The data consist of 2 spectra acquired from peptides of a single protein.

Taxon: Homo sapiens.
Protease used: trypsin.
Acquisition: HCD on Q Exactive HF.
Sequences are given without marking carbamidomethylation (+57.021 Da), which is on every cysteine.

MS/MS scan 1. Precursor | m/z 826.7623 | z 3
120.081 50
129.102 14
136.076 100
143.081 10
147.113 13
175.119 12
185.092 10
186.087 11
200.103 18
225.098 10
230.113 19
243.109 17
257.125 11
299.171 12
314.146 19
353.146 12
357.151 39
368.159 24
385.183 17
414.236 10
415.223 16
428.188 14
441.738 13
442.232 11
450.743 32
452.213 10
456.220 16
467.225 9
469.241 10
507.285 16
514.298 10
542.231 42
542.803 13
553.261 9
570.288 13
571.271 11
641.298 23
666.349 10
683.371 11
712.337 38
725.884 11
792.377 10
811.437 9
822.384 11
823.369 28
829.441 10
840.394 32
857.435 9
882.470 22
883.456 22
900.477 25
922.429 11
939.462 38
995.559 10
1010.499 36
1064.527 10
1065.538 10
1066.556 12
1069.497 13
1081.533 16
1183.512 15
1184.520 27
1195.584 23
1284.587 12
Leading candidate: QTASVTLQAIAAQNAAVQAVNAHSN (0.99)
Labelled peaks:
143.081: int. AA
186.087: int. NA
200.103: int. QA
225.098: int. HS
230.113: b2+
243.109: int. QN
257.125: int. NAA
299.171: int. AVQ
314.146: int. AQN
357.151: y3+
385.183: int. AAQN
414.236: int. TLQA
428.188: y4+
469.241: b5-H2O+
542.231: y5+
570.288: b6-H2O+
571.271: b6-NH3+
641.298: y6+
683.371: b7-H2O+
712.337: y7+
811.437: b8-H2O+
822.384: y8-H2O+
823.369: y8-NH3+
829.441: b8+
840.394: y8+
882.470: b9-H2O+
883.456: b9-NH3+
900.477: b9+
922.429: y9-NH3+
939.462: y9+
995.559: b10-H2O+
1010.499: y10+
1081.533: y11+
1195.584: y12+

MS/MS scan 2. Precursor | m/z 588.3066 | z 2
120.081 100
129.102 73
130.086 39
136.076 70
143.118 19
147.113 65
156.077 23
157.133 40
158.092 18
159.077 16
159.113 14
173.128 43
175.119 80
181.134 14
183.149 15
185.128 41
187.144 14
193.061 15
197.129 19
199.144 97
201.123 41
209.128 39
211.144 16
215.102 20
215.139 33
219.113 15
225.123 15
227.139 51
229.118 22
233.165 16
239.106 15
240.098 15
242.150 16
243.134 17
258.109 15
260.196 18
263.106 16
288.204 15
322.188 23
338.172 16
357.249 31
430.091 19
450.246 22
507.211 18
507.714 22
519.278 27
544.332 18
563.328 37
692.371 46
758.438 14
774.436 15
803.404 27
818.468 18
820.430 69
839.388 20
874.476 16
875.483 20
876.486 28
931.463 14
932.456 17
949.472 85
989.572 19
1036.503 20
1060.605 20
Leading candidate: [+26.0157]-LSEQELQFR (0.85); or something unlisted (0.15)
Labelled peaks:
120.081: imm. F
158.092: y1-NH3+
175.119: y1+
199.144: a2+
209.128: b2-H2O+
215.139: int. EL-CO
225.123: int. EL-H2O
227.139: b2+
240.098: int. EQ-H2O
242.150: int. LQ
243.134: int. EL
258.109: int. EQ
322.188: y2+
338.172: b3-H2O+
450.246: y3+
563.328: y4+
692.371: y5+
803.404: y6-NH3+
820.430: y6+
931.463: y7-H2O+
949.472: y7+
1036.503: y8+

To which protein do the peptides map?
MICOS complex subunit MIC60 (IMMT, Q16891).

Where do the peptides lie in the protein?
QTASVTLQAIAAQNAAVQAVNAHSN (230-254), LSEQELQFR (517-525).

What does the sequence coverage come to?
Of 758 residues, they cover 34 (4%).